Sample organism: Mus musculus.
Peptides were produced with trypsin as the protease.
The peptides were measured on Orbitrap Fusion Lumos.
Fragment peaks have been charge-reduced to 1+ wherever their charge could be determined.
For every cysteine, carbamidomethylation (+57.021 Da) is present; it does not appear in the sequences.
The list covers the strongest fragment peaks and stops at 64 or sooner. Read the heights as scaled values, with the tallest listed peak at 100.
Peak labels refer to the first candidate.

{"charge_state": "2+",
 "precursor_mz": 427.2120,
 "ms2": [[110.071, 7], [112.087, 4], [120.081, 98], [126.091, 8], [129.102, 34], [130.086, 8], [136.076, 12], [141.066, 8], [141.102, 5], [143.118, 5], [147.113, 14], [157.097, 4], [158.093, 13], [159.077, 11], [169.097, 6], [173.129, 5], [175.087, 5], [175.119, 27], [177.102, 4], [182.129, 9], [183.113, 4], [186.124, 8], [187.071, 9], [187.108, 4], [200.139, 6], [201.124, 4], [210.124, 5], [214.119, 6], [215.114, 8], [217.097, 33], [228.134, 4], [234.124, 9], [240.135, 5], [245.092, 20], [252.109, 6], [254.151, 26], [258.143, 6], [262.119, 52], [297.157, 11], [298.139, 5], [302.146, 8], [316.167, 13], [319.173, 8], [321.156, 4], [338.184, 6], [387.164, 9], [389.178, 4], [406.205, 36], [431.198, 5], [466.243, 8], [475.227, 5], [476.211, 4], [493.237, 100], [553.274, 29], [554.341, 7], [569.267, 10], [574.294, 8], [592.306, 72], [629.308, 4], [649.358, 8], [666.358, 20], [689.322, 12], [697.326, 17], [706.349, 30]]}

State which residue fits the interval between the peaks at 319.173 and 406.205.
The distance between the peaks is 87.032, which fits the residue mass of serine (S), 87.032.

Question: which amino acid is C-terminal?
R, that is, arginine.

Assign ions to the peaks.
175.12: y(1) +R
319.17: y(3) +SG
406.21: y(4) +S
493.24: y(5) +S
592.31: y(6) +V
706.35: y(7) +N
262.12: b(2) +FN
158.09: y(1)-NH3
215.11: y(2)-NH3
302.15: y(3)-NH3
389.18: y(4)-NH3
475.23: y(5)-H2O
476.21: y(5)-NH3
574.29: y(6)-H2O
689.32: y(7)-NH3
245.09: b(2)-NH3
431.20: b(4)-NH3
234.12: a(2)
169.10: internal-VS-H2O
186.12: internal-NV-CO
187.11: internal-VS
214.12: internal-NV
112.09: imm. R-NH3
120.08: imm. F

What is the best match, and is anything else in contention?
FNVSSSGR
ID confidence: high, 99%
Other possibilities: none in contention

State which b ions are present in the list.
b2.

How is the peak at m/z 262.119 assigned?
The ion b(2) gives the peak at m/z 262.119; it corresponds to the first 2 residues (FN), charge 1+.

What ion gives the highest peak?
The ion y(5) gives the peak at m/z 493.237; it corresponds to the last 5 residues (SSSGR), charge 1+.

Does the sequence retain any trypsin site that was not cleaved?
No site was missed.